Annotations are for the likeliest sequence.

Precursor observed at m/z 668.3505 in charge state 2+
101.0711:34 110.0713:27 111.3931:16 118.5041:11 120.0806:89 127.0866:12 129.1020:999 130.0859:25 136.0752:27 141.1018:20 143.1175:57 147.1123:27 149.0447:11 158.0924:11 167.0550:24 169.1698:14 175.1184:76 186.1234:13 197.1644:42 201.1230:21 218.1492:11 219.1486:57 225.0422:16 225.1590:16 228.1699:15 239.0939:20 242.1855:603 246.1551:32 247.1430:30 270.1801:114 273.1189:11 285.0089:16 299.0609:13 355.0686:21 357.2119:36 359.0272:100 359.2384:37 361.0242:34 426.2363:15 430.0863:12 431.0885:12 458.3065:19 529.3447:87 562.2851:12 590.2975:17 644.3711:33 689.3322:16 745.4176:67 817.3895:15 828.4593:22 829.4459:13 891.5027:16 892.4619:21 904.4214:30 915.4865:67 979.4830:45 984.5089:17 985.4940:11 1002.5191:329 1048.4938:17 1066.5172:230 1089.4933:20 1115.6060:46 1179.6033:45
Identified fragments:
mz,ion
175.1184,y1+
246.1551,y2+
359.2384,y3+
458.3065,y4+
529.3447,y5+
644.3711,y6+
745.4176,y7+
979.4830,y9+
1066.5172,y10+
1179.6033,y11+
590.2975,y11++
270.1801,b2+
357.2119,b3+
158.0924,y1-NH3+
828.4593,y8-CH4SO+
915.4865,y9-CH4SO+
1002.5191,y10-CH4SO+
1115.6060,y11-CH4SO+
426.2363,b4-H2O+
129.1020,a1+
242.1855,a2+
201.1230,int(LS)
Sequences that fit:
1. [Carbamidomethyl]-VLSSM[Oxidation]TDAVLAR (fairly confident)
Elemental formula: C55H98N16O20S; Calculated mass: 1334.6864 Da; Precursor mass error: +0.0 ppm; Explained intensity: 74%; Backbone bonds with an ion: 10 of 11; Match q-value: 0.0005

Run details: Sample details: material: liver. Enzyme: trypsin. Precursors were fragmented using HCD.